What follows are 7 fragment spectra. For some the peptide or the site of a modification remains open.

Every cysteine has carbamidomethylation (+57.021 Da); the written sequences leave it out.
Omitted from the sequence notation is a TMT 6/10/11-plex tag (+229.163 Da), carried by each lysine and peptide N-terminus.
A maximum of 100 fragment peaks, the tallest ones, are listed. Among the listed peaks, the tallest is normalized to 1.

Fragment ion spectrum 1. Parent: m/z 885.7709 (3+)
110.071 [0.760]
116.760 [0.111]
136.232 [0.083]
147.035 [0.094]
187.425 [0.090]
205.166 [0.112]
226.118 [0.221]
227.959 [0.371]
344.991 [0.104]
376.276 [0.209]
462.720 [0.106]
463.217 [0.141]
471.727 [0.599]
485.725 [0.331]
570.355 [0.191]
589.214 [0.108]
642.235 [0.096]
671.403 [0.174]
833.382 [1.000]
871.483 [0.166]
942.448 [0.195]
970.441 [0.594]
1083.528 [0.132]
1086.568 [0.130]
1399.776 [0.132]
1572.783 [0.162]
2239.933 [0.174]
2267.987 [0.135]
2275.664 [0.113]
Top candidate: SESEGNHLPQSSSSGAAETGHK
P(correct): 0.90
Interpreted peaks: 833.382 b6 | 110.071 imm. H | 970.441 b7 | 485.725 b7 2+ | 226.118 int. PQ | 376.276 y1 | 942.448 a7 | 570.355 y3 | 671.403 y4 | 871.483 y6 | 1572.783 y14 | 1083.528 b8 | 1086.568 y9

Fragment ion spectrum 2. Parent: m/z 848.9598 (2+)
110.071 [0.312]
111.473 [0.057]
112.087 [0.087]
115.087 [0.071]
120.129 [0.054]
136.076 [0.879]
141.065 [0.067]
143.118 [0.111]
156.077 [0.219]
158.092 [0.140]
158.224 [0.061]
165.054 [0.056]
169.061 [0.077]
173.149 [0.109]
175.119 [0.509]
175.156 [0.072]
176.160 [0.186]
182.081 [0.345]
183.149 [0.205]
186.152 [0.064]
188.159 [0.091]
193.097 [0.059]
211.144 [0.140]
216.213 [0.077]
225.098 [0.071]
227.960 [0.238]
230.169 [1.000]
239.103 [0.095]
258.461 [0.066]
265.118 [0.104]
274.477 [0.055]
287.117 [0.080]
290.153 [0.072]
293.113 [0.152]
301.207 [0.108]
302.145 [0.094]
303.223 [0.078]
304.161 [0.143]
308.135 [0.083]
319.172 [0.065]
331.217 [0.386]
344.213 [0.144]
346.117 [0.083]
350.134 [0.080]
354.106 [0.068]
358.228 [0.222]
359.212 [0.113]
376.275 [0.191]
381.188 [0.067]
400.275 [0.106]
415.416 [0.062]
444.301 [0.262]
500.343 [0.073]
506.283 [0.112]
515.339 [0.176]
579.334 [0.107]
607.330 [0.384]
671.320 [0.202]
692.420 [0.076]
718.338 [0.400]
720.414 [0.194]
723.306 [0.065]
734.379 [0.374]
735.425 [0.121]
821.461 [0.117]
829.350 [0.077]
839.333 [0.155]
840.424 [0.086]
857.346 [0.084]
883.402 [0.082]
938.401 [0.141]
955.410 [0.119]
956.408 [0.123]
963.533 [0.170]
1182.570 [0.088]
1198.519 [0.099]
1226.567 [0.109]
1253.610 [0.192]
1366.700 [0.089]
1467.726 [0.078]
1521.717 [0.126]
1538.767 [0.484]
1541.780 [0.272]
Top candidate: TIAYGLDNTSISGR
P(correct): 0.99
Protein match: LEM domain-containing protein Bocksbeutel (bocks, Q709R6); Location: 105-118; Species: Drosophila melanogaster
Interpreted peaks: 230.169 cleaved tag | 136.076 imm. Y | 175.119 y1 | 331.217 b1 | 734.379 y7 | 444.301 b2 | 1253.610 y12 | 515.339 b3 | 963.533 b7 | 158.092 y1-NH3 | 735.425 b5 | 302.145 y3-NH3 | 1366.700 y13 | 1182.570 y11 | 112.087 imm. R-NH3 | 303.223 a1 | 319.172 y3

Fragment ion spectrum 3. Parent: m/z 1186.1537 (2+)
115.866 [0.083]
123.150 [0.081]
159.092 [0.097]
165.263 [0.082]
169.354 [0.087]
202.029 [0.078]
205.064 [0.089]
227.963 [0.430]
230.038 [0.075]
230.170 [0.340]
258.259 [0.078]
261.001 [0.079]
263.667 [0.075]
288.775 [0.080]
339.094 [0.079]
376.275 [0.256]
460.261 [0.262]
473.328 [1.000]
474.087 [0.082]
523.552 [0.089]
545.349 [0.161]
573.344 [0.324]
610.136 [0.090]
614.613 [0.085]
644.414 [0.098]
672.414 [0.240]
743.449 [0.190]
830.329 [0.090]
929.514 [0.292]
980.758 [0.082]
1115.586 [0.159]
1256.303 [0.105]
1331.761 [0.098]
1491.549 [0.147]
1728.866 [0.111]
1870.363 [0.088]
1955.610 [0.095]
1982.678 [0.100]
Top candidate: TELVAGEWLNGSNQAVPK
P(correct): 0.99
Interpreted peaks: 473.328 y2 | 230.170 cleaved tag | 573.344 b3 | 929.514 b7 | 460.261 b2 | 376.275 y1 | 672.414 b4 | 743.449 b5 | 545.349 a3 | 1115.586 b8 | 1728.866 b14 | 644.414 a4 | 159.092 imm. W

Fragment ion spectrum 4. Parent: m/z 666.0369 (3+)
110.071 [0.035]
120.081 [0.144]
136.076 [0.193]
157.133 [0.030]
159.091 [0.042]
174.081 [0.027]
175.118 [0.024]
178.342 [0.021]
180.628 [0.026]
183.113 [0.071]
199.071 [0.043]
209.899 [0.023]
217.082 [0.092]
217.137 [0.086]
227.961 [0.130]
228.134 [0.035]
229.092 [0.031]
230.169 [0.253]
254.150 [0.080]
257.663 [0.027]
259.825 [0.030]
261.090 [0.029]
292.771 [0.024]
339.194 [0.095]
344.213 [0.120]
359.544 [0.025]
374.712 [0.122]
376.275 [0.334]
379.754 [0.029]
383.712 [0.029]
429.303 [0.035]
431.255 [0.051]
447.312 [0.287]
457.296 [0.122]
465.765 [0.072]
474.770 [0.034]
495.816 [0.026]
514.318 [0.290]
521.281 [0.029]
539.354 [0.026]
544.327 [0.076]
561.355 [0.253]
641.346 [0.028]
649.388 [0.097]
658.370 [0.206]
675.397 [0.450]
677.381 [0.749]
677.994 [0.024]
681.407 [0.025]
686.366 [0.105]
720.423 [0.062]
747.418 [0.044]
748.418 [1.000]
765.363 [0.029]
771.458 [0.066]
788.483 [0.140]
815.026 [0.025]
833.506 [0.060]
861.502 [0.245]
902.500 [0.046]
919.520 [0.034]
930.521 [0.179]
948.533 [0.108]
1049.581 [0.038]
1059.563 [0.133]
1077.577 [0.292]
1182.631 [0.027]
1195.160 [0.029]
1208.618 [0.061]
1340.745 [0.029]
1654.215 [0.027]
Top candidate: NLGYAISEMINNAK
P(correct): 0.99
Interpreted peaks: 748.418 b5 | 677.381 b4 | 675.397 y4 | 376.275 y1 | 1077.577 b8 | 514.318 b3 | 447.312 y2 | 230.169 cleaved tag | 561.355 y3 | 861.502 b6 | 658.370 y4-NH3 | 136.076 imm. Y | 930.521 b7-H2O | 788.483 y5 | 1059.563 b8-H2O | 457.296 b2 | 344.213 b1 | 948.533 b7 | 649.388 a4 | 217.082 int. SE | 544.327 y3-NH3 | 771.458 y5-NH3 | 720.423 a5 | 1208.618 b9 | 833.506 a6 | 902.500 y6-NH3 | 199.071 int. SE-H2O | 1049.581 a8 | 429.303 a2 | 228.134 int. IN | 919.520 y6 | 229.092 int. NN | 261.090 int. EM

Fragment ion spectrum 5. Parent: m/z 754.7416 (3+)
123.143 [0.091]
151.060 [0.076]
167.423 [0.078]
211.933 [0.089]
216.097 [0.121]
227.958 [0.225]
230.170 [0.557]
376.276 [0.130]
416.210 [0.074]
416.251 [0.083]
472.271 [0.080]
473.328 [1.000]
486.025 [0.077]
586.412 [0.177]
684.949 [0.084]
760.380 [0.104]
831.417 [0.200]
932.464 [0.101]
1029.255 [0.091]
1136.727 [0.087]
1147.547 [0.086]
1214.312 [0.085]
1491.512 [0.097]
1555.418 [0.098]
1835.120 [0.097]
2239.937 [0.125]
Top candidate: NAGSSNATTNTNNTVIPK
P(correct): 0.90
Protein match: [F-actin]-monooxygenase Mical (Mical, Q86BA1); Location: 1039-1056; Species: Drosophila melanogaster
Interpreted peaks: 473.328 y2 | 230.170 cleaved tag | 831.417 b7 | 586.412 y3 | 376.276 y1 | 216.097 int. TN | 760.380 b6 | 932.464 b8 | 1147.547 b10 | 472.271 b3

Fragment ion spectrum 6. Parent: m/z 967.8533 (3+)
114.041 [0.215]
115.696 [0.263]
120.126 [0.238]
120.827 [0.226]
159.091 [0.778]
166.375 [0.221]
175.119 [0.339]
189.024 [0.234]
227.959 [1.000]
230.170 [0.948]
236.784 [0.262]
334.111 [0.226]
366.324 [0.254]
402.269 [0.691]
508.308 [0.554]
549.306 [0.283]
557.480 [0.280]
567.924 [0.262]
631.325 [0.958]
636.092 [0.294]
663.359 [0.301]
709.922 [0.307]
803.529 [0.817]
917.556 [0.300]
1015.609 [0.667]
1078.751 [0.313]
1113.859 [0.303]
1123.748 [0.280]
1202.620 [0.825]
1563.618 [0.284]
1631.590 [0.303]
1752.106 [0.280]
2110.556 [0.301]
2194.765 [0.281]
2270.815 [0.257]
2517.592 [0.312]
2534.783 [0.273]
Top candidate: ASQDIGSSLNWLQQEPDGTIKR
P(correct): 0.60
Interpreted peaks: 631.325 b4 | 230.170 cleaved tag | 1202.620 b10 | 803.529 y5 | 159.091 imm. W | 402.269 y5 2+ | 1015.609 y7 | 508.308 y7 2+ | 175.119 y1

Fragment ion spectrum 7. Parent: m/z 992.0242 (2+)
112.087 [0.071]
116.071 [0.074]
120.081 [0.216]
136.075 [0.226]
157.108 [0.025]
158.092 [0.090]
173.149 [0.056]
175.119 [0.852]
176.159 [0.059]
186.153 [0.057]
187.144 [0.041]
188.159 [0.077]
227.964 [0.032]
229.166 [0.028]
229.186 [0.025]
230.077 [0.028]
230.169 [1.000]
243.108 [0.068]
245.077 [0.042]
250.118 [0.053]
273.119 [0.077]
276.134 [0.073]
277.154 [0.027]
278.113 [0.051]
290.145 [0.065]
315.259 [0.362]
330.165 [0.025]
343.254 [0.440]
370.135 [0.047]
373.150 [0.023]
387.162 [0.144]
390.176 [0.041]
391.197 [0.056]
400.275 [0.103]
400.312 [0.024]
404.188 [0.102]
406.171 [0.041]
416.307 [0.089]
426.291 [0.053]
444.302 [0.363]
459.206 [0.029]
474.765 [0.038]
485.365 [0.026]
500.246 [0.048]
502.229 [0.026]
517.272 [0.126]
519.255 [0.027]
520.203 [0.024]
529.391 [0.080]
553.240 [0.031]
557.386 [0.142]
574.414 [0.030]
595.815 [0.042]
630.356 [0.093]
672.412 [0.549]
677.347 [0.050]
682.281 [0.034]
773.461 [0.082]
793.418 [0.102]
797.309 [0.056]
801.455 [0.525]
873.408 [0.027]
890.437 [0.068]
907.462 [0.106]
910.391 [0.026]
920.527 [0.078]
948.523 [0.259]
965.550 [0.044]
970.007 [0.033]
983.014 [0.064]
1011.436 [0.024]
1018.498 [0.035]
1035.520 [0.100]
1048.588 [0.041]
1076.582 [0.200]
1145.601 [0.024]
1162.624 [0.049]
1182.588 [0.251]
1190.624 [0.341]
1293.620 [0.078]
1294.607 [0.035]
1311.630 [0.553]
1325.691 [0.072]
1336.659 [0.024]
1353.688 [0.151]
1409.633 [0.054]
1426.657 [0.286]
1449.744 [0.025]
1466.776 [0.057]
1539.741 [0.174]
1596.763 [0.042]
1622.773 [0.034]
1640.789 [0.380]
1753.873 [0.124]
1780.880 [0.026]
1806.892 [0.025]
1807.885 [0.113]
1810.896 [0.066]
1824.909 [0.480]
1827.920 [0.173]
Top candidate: LTIDEFQNYIINDR
P(correct): 0.99
Protein match: Tiggrin (Tig, Q9VMD9); Location: 654-667; Species: Drosophila melanogaster
Interpreted peaks: 230.169 cleaved tag | 175.119 y1 | 1311.630 y10 | 672.412 b4 | 801.455 b5 | 343.254 b1 | 1640.789 y13 | 444.302 b2 | 315.259 a1 | 1190.624 b8 | 1426.657 y11 | 948.523 b6 | 1182.588 y9 | 136.075 imm. Y | 120.081 imm. F | 1076.582 b7 | 1539.741 y12 | 1353.688 b9 | 387.162 y3-NH3 | 557.386 b3 | 517.272 y4 | 907.462 y7 | 793.418 y6 | 404.188 y3 | 1035.520 y8 | 630.356 y5 | 158.092 y1-NH3 | 416.307 a2 | 773.461 a5 | 529.391 a3 | 1293.620 y10-H2O | 920.527 a6 | 273.119 y2-NH3 | 276.134 int. FQ | 1325.691 a9 | 112.087 imm. R-NH3 | 890.437 y7-NH3 | 243.108 int. QN | 290.145 y2 | 983.014 parent-H2O 2+ | 1466.776 b10 | 391.197 int. NYI | 1409.633 y11-NH3 | 250.118 int. NY-CO | 426.291 b2-H2O | 278.113 int. NY | 1162.624 a8 | 500.246 y4-NH3 | 245.077 int. DE | 390.176 int. FQN | 406.171 int. QNY | 1048.588 a7 | 1018.498 y8-NH3 | 1294.607 y10-NH3 | 1622.773 y13-H2O | 553.240 int. FQNY | 459.206 int. TIDE | 230.077 int. ND | 519.255 int. QNYI | 277.154 int. YI | 330.165 int. TID | 157.108 y1-H2O | 1449.744 b10-NH3 | 1336.659 b9-NH3 | 520.203 int. DEFQ

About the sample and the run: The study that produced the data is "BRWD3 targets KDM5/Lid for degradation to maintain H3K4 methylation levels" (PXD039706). Source organism: Drosophila melanogaster. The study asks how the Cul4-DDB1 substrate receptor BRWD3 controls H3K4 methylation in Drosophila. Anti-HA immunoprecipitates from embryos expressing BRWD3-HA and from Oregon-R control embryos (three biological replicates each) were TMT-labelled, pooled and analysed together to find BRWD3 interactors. The sample: material: embryos; time: 18-24 h after egg laying; extract: anti-HA immunoprecipitation; mixed conditions: BRWD3-HA IP and Oregon-R control IP, 3 replicates each. The sample was digested using trypsin. Spectra were acquired by HCD fragmentation; the instrument was Orbitrap Fusion.